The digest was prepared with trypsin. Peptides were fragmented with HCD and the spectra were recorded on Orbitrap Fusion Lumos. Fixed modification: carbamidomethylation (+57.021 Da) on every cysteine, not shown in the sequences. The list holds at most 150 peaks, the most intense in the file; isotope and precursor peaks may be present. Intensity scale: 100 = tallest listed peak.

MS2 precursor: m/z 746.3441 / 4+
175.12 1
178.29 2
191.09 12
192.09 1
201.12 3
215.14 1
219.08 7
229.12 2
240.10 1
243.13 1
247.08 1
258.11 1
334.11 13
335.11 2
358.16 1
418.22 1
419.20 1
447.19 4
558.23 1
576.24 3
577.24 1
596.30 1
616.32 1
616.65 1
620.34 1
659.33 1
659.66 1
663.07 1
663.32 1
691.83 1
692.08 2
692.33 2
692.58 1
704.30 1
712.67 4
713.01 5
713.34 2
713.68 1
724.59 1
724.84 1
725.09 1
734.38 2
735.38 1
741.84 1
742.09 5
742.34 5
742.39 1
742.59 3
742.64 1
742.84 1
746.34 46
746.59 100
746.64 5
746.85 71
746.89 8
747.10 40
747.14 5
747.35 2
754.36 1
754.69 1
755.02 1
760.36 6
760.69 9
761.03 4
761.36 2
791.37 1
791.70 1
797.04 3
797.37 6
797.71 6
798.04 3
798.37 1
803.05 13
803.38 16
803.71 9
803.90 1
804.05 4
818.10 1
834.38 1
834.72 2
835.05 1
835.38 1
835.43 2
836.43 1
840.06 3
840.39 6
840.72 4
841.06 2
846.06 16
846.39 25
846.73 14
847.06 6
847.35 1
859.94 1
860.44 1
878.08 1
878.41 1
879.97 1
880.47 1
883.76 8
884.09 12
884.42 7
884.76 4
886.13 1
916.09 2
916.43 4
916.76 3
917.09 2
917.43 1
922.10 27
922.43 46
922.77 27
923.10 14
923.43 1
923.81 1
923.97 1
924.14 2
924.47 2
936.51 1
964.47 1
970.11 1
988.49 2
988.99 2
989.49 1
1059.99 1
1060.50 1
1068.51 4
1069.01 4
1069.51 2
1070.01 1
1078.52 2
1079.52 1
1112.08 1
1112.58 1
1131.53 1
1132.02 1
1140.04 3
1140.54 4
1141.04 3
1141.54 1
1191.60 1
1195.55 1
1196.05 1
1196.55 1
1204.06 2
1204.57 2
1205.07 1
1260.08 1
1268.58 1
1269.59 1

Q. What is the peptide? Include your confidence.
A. SMDLEQE[+14.0157]CEQLREELNETNSETKR
Reliability: 0.90
Not ruled out: none in contention

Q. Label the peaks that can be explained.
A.
175.12  y1
620.34  y5
734.38  y6
835.43  y7
418.22  y7 2+
964.47  y8
1078.52  y9
1191.60  y10
596.30  y10 2+
859.94  y14 2+
923.97  y15 2+
616.32  y15 3+
988.49  y16 2+
659.33  y16 3+
1068.51  y17 2+
712.67  y17 3+
1140.04  y18 2+
760.36  y18 3+
1204.06  y19 2+
803.05  y19 3+
1268.58  y20 2+
846.06  y20 3+
883.76  y21 3+
663.07  y21 4+
922.10  y22 3+
691.83  y22 4+
724.59  y23 4+
219.08  b2
334.11  b3
447.19  b4
576.24  b5
704.30  b6
847.35  b7
1059.99  y17-NH3 2+
1131.53  y18-NH3 2+
1195.55  y19-NH3 2+
1260.08  y20-NH3 2+
558.23  b5-H2O
191.09  a2
419.20  a4
741.84  precursor-H2O 4+
742.09  precursor-NH3 4+
746.34  precursor 4+
201.12  internal-DL-CO
215.14  internal-LE-CO
229.12  internal-DL
240.10  internal-EQ-H2O
243.13  internal-LE
247.08  internal-MD
258.11  internal-EQ
358.16  internal-DLE
192.09  a2 isotope
335.11  b3 isotope
577.24  b5 isotope
616.65  y15 3+ isotope
659.66  y16 3+ isotope
663.32  y21 4+ isotope
692.08  y22 4+ isotope
692.33  y22 4+ 2nd isotope
692.58  y22 4+ 3rd isotope
713.01  y17 3+ isotope
713.34  y17 3+ 2nd isotope
713.68  y17 3+ 3rd isotope
724.84  y23 4+ isotope
725.09  y23 4+ 2nd isotope
735.38  y6 isotope
742.34  precursor-NH3 4+ isotope
742.59  precursor-NH3 4+ 2nd isotope
742.84  precursor-NH3 4+ 3rd isotope
746.59  precursor 4+ isotope
746.85  precursor 4+ 2nd isotope
747.10  precursor 4+ 3rd isotope
760.69  y18 3+ isotope
761.03  y18 3+ 2nd isotope
761.36  y18 3+ 3rd isotope
803.38  y19 3+ isotope
803.71  y19 3+ 2nd isotope
804.05  y19 3+ 3rd isotope
836.43  y7 isotope
846.39  y20 3+ isotope
846.73  y20 3+ 2nd isotope
847.06  y20 3+ 3rd isotope
860.44  y14 2+ isotope
884.09  y21 3+ isotope
884.42  y21 3+ 2nd isotope
884.76  y21 3+ 3rd isotope
922.43  y22 3+ isotope
922.77  y22 3+ 2nd isotope
923.10  y22 3+ 3rd isotope
924.47  y15 2+ isotope
988.99  y16 2+ isotope
989.49  y16 2+ 2nd isotope
1060.50  y17-NH3 2+ isotope
1069.01  y17 2+ isotope
1069.51  y17 2+ 2nd isotope
1070.01  y17 2+ 3rd isotope
1079.52  y9 isotope
1132.02  y18-NH3 2+ isotope
1140.54  y18 2+ isotope
1141.04  y18 2+ 2nd isotope
1141.54  y18 2+ 3rd isotope
1196.05  y19-NH3 2+ isotope
1196.55  y19-NH3 2+ 2nd isotope
1204.57  y19 2+ isotope
1205.07  y19 2+ 2nd isotope